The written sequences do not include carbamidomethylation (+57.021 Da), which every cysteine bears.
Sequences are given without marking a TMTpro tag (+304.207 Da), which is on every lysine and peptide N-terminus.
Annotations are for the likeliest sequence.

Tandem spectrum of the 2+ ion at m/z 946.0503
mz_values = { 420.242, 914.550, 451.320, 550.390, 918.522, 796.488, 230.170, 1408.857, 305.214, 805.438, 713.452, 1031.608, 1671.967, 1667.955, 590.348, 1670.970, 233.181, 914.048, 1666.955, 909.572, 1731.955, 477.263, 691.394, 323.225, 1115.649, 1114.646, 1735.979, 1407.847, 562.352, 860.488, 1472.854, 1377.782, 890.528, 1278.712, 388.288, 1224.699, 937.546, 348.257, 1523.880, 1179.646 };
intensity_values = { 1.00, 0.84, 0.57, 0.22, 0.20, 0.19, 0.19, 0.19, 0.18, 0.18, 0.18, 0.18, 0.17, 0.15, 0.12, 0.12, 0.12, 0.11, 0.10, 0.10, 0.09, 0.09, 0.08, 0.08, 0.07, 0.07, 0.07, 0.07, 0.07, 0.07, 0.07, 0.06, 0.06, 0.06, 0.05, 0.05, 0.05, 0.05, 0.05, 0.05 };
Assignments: {"y1": 451.320, "y2": 550.390, "y3": 713.452, "y4": 860.488, "b1": 420.242, "b2": 477.263, "b3": 590.348, "b4": 691.394, "b5": 805.438, "b6": 918.522, "b7": 1031.608, "y4-CH4SO": 796.488, "y5-CH4SO": 909.572, "y10-CH4SO": 1407.847, "b8-CH4SO": 1114.646, "a3": 562.352, "a6": 890.528, "p-CH4SO++": 914.048, "cleaved tag": 305.214, "b8-CH4SO iso1": 1115.649}
Rank 1: N[+0.9840]GITNLLM[+15.9949]YVK (near certain, 99%)
PTMs: deamidation on N1 and oxidation on M8 | Molecular formula: C73[13C]14H145N15[15N]4O24S | Bond coverage: 10 of 10 | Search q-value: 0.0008 | From protein: Conserved oligomeric Golgi complex subunit 1 (COG1, Q8WTW3)

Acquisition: Host proteins cross-linked to influenza A haemagglutinin were knocked down by siRNA in A549 cells, and the effect on the host proteome and on haemagglutinin glycosylation after infection was measured. Full proteome and glycopeptide-enriched samples were TMT-labelled, pooled and pre-fractionated before LC-MS/MS; these runs are full-proteome fractions of one TMT set. Sample details: organism: Homo sapiens; influenza A virus; strain: A549; material: cells; fraction: F14. The digestion used trypsin. The data were collected using HCD fragmentation.